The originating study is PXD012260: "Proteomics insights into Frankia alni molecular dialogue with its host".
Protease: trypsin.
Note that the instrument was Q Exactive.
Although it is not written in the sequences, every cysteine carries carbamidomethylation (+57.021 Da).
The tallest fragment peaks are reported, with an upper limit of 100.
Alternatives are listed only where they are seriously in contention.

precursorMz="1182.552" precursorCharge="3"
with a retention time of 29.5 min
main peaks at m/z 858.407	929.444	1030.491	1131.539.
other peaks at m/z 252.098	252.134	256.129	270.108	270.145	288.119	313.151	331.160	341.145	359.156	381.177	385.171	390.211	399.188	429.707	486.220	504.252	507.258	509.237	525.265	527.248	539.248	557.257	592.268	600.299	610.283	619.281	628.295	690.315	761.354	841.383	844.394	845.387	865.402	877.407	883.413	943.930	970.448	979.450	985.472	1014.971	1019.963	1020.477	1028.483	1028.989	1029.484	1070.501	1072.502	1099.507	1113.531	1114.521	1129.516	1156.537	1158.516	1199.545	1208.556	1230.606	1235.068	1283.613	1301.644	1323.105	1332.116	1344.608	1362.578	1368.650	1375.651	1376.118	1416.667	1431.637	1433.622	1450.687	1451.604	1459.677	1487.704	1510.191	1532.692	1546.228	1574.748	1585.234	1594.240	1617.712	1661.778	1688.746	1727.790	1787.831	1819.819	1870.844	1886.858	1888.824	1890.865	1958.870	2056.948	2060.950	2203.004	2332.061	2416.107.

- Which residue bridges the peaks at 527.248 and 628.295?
  The spacing comes out at 101.047. That corresponds to threonine (T), residue mass 101.048.

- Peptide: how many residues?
  Peptide length = 39 residues.

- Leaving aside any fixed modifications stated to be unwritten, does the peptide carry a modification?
  No.

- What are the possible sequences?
  1) ESAAPATPASPPHESGPAAGTSSADAVTTAPAADNGSAR [confident]

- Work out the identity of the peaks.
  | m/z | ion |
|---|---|
| 390.211 | y4 |
| 504.252 | y5 +N |
| 619.281 | y6 +D |
| 690.315 | y7 +A |
| 761.354 | y8 +A |
| 381.177 | y8++ |
| 858.407 | y9 +P |
| 429.707 | y9++ |
| 929.444 | y10 +A |
| 1030.491 | y11 +T |
| 1131.539 | y12 +T |
| 1230.606 | y13 +V |
| 1301.644 | y14 +A |
| 1416.667 | y15 +D |
| 1574.748 | y17 +SA |
| 1661.778 | y18 +S |
| 1819.819 | y20 +GT |
| 1890.865 | y21 +A |
| 2203.004 | y25 |
| 2332.061 | y26 +E |
| 1235.068 | y27++ +H |
| 1332.116 | y29++ +PP |
| 1375.651 | y30++ +S |
| 1459.677 | y32++ +PA |
| 1510.191 | y33++ +T |
| 1594.240 | y35++ +PA |
| 288.119 | b3 +ESA |
| 359.156 | b4 +A |
| 527.248 | b6 +PA |
| 628.295 | b7 +T |
| 883.413 | b10 +PAS |
| 1158.516 | b26++ |
| 1344.608 | b30++ |
| 841.383 | y9-NH3 |
| 1113.531 | y12-H2O |
| 1114.521 | y12-NH3 |
| 1323.105 | y29-H2O++ |
| 1450.687 | y32-H2O++ |
| 1585.234 | y35-H2O++ |
| 270.108 | b3-H2O |
| 341.145 | b4-H2O |
| 509.237 | b6-H2O |
| 610.283 | b7-H2O |
| 865.402 | b10-H2O |
| 331.160 | a4 |
| 600.299 | a7 |
| 252.134 | int. PAT-H2O |
| 256.129 | int. PAS |
| 270.145 | int. PAT |
| 313.151 | int. SGPA |
| 525.265 | int. PATPAS |

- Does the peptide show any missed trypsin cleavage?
  There are none.

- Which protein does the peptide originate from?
  Transcription termination factor Rho (rho, Q0RD98), residues 5 to 43.

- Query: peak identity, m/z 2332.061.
  It is y26 at m/z 2332.061: the last 26 residues (ESGPAAGTSSADAVTTAPAADNGSAR), charge 1+.

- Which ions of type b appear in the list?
  b3, b4, b6, b7, b10, b26 and b30.